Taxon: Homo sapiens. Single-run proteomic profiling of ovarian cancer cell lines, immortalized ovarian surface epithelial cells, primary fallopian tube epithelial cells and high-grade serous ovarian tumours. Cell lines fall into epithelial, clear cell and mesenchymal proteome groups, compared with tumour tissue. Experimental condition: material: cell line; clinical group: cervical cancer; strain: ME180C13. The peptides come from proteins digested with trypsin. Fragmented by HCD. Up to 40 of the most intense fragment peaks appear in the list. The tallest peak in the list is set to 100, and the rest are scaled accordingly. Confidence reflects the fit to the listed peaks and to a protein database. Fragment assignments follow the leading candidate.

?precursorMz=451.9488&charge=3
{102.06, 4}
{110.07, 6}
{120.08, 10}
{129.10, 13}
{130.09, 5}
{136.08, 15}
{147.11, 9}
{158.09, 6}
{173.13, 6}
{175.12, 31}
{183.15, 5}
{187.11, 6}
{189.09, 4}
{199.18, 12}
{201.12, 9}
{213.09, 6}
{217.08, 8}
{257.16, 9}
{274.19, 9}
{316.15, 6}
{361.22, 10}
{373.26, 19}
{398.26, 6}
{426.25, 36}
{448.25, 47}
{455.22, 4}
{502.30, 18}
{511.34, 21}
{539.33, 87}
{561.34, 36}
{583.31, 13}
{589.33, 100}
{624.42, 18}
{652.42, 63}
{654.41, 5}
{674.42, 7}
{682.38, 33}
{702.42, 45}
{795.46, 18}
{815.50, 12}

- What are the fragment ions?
  175.12 -> y1 +R | 274.19 -> y2 +V | 373.26 -> y3 +V | 502.30 -> y4 +E | 589.33 -> y5 +S | 702.42 -> y6 +I | 815.50 -> y7 +L | 426.25 -> b4 | 539.33 -> b5 +I | 652.42 -> b6 +L | 158.09 -> y1-NH3 | 257.16 -> y2-NH3 | 511.34 -> a5 | 624.42 -> a6 | 173.13 -> int. IS-CO | 189.09 -> int. SE-CO | 201.12 -> int. IS | 217.08 -> int. SE | 316.15 -> int. SEV | 102.06 -> immonium E

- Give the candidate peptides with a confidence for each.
  1. RTPAILISEVVR: near certain

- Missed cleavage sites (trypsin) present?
  Cleavage did not occur after R1; the total is 1.